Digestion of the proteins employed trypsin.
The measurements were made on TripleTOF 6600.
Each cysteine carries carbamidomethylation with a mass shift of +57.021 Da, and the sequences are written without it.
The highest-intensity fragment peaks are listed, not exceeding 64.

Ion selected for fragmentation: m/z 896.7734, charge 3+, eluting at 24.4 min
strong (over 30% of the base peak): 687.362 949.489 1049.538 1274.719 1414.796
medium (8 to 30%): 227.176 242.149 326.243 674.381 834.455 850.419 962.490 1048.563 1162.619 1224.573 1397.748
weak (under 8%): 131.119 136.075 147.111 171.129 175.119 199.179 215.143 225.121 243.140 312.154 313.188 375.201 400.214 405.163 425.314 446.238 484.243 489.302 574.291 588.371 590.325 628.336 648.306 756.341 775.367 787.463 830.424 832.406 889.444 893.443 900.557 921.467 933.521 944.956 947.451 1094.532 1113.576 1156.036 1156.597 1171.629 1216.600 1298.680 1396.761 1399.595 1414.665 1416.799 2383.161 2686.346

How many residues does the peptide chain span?
The peptide has 23 residues.

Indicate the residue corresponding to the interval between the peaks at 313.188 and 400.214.
The two peaks differ by 87.026; this matches serine (S), residue mass 87.032.

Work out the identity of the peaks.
{"175.12": "y1", "225.12": "b2-NH3", "242.15": "b2", "313.19": "b3", "375.20": "y3", "400.21": "b4", "446.24": "y4", "484.24": "b5-NH3", "574.29": "y5", "648.31": "b6", "775.37": "y13-NH3^2+", "834.46": "y7", "962.49": "y8", "1049.54": "y9", "1094.53": "y18^2+", "1162.62": "y10", "2383.16": "y21-CH4SO"}

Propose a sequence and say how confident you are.
1) IQASTM[Oxidation]AFKQM[Oxidation]EQISQFLQAAER, 99%

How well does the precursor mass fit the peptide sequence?
m/z calculated: 896.7755. Resulting error: -2.4 ppm.

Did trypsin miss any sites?
The count is 1, after K9.

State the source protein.
Transgelin-2 (TAGLN2, P37802, Homo sapiens), residues 80 to 102.

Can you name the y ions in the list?
y1, y3, y4, y5, y7, y8, y9, y10 and y18.